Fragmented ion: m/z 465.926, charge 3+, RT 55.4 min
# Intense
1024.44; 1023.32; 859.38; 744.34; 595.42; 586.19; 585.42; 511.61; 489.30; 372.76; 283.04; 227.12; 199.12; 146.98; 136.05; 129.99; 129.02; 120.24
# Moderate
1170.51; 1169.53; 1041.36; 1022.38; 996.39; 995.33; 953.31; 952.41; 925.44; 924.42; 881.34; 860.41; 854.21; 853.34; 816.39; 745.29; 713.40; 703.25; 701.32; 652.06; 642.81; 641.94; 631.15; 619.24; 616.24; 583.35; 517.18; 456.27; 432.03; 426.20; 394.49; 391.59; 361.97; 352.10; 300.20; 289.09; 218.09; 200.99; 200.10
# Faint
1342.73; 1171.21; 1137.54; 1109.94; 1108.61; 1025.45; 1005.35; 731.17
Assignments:
146.98 → y1 +K
218.09 → y2 +A
289.09 → y3 +A
631.15 → y6 +RGE
744.34 → y7 +L
372.76 → y7^2
859.38 → y8 +D
1022.38 → y9 +Y
511.61 → y9^2
1169.53 → y10 +F
585.42 → y10^2
641.94 → y11^2 +I
227.12 → b2 +LI
129.02 → y1-H2O
1005.35 → y9-NH3
616.24 → b11-H2O^2
199.12 → a2
120.24 → F immonium
136.05 → Y immonium
745.29 → y7 M+1
860.41 → y8 M+1
1170.51 → y10 M+1
Candidate peptides:
1) LIFYDLRGEAAK - 99%
Modified residues: none
Explained intensity: 52%
Bond coverage: 9 of 11
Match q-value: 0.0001
Measured neutral mass: 1394.756 Da
Stretches of unproven order: R7-E9

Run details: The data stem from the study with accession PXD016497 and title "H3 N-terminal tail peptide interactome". The analysed material came from Xenopus laevis. Recorded for this sample: material: egg extract; extract: biotinylated H3.3 N-terminal tail peptide pull-down, streptavidin beads. Digestion: trypsin. Fragmentation was carried out by HCD, with Orbitrap Fusion as the instrument. Fragments were measured at unit resolution, so match them within 0.5 m/z.